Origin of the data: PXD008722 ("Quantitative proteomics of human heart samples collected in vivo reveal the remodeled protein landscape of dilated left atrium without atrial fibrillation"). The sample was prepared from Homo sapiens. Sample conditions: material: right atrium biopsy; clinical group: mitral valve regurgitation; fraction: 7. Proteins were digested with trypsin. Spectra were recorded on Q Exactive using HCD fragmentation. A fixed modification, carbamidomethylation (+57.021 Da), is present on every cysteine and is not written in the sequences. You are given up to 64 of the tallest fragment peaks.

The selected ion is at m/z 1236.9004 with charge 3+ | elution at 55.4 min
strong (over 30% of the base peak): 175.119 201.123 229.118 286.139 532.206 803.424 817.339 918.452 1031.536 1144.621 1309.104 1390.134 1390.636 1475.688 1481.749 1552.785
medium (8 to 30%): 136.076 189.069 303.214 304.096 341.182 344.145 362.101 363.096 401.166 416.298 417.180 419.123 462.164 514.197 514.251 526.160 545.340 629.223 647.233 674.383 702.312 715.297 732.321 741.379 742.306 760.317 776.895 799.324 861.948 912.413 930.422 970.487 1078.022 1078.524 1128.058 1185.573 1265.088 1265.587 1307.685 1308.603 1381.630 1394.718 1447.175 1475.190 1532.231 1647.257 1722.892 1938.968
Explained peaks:
175.119 y1 +R
303.214 y2 +K
416.298 y3 +L
545.340 y4 +E
674.383 y5 +E
803.424 y6 +E
918.452 y7 +D
1031.536 y8 +I
1144.621 y9 +L
1307.685 y10 +Y
1394.718 y11 +S
1481.749 y12 +S
741.379 y12^2+
1552.785 y13 +A
776.895 y13^2+
1722.892 y15 +GI
861.948 y15^2+
1938.968 y17 +TD
1078.022 y19^2+ +TD
1265.088 y22^2+ +CDV
1308.603 y23^2+ +S
1390.134 y24^2+ +Y
1475.190 y26^2+ +GI
229.118 b2 +DL
286.139 b3 +G
417.180 b4 +M
532.206 b5 +D
647.233 b6 +D
760.317 b7 +L
817.339 b8 +G
930.422 b9 +I
1381.630 y24-NH3^2+
514.197 b5-H2O
629.223 b6-H2O
742.306 b7-H2O
799.324 b8-H2O
912.413 b9-H2O
201.123 a2
732.321 a7
189.069 int. GM
304.096 int. GMD
344.145 int. DDL
362.101 int. MDD
363.096 int. SCD
401.166 int. DDLG
419.123 int. GMDD
462.164 int. SCDV
526.160 int. YSCD
136.076 immonium Y
1078.524 y19^2+ 13C
1265.587 y22^2+ 13C
1309.104 y23^2+ 13C
1390.636 y24^2+ 13C
1475.688 y26^2+ 13C
Sequence: DLGMDDLGIYSCDVTDTDGIASSYLIDEEELKR
Confidence in the match: confident
Competing matches: none close
Mods: only the fixed ones | Molecular formula: C156H246N38O62S2 | Precursor mass error: +2.4 ppm | Bonds covered: 26 of 32 | Protein: Myomesin-1 (MYOM1, P52179) | Organism: Homo sapiens | Precursor neutral mass: 3707.679 Da | Order not shown by the fragments: D1-L2, C12-V14, T15-D16, T17-D18, G19-I20